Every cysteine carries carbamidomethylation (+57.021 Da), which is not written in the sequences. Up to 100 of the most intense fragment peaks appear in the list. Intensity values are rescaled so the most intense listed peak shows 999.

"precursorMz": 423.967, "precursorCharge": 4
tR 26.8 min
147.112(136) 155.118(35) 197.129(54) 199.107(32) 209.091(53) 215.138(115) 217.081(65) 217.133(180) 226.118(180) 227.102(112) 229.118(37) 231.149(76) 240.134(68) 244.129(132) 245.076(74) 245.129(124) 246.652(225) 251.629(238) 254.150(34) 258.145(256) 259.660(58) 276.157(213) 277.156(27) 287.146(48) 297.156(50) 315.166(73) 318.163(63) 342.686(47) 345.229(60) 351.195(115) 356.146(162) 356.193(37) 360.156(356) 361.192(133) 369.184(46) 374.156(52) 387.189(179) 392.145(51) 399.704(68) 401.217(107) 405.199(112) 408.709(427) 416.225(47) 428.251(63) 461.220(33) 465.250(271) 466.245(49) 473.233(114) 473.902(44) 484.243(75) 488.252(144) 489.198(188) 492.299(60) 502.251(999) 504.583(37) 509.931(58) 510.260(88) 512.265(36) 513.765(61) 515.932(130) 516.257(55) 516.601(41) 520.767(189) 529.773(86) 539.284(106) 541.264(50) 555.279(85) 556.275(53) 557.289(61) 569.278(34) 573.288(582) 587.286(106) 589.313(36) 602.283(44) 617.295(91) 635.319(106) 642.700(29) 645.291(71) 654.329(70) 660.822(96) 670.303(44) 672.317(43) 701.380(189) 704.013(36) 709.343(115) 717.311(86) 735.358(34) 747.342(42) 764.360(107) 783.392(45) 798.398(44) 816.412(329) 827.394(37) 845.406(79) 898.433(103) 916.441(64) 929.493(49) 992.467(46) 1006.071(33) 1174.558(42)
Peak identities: 147.112 [y1 +K]; 276.157 [y2 +E]; 405.199 [y3 +E]; 502.251 [y4 +P]; 251.629 [y4++]; 573.288 [y5 +A]; 287.146 [y5++]; 701.380 [y6 +K]; 351.195 [y6++]; 816.412 [y7 +D]; 408.709 [y7++]; 929.493 [y8 +I]; 465.250 [y8++]; 529.773 [y9++ +Q(+0.98)]; 587.286 [y10++ +D]; 660.822 [y11++ +F]; 515.932 [y13+++ +KP]; 635.319 [b5]; 318.163 [b5++]; 764.360 [b6 +Q(+0.98)]; 992.467 [b8 +ID]; 709.343 [b12++]; 473.233 [b12+++]; 516.257 [b13+++ +E]; 258.145 [y2-H2O]; 387.189 [y3-H2O]; 484.243 [y4-H2O]; 555.279 [y5-H2O]; 342.686 [y6-NH3++]; 798.398 [y7-H2O]; 399.704 [y7-H2O++]; 520.767 [y9-H2O++]; 356.193 [b3-NH3]; 747.342 [b6-NH3]; 345.229 [a3]; 199.107 [int(PE-CO)]; 209.091 [int(PE-H2O)]; 217.081 [int(DQ(+0.98)-CO)]; 217.133 [int(PF-CO)]; 227.102 [int(PE)]; 229.118 [int(ID)]; 244.129 [int(DK)]; 245.076 [int(DQ(+0.98))]; 245.129 [int(PF)]; 315.166 [int(DKA)]; 356.146 [int(PEE)]; 360.156 [int(PFD)]; 392.145 [int(FDQ(+0.98))]; 428.251 [int(IDKA)]; 488.252 [int(KPFD)]; 489.198 [int(PFDQ(+0.98))]; 602.283 [int(PFDQ(+0.98)I)]; 717.311 [int(PFDQ(+0.98)ID)]
Candidates:
#1 FKPFDQ(+0.98)IDKAPEEK: 0.99
Modified residues: deamidation on Q6 | Calculated monoisotopic mass: 1691.8407 Da | Intensity explained: 72% | Bonds covered: 12 of 13 | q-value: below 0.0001 | Observed mass: 1691.839 Da | Order not fixed by the main ion series: K2-P3

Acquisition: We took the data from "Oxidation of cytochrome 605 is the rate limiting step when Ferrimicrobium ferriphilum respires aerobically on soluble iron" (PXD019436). Source organism: Ferrimicrobium acidiphilum DSM 19497. Recorded for this sample: strain: DSM 19497; material: cells. The peptides come from proteins digested with trypsin. Acquisition: HCD on Orbitrap Fusion.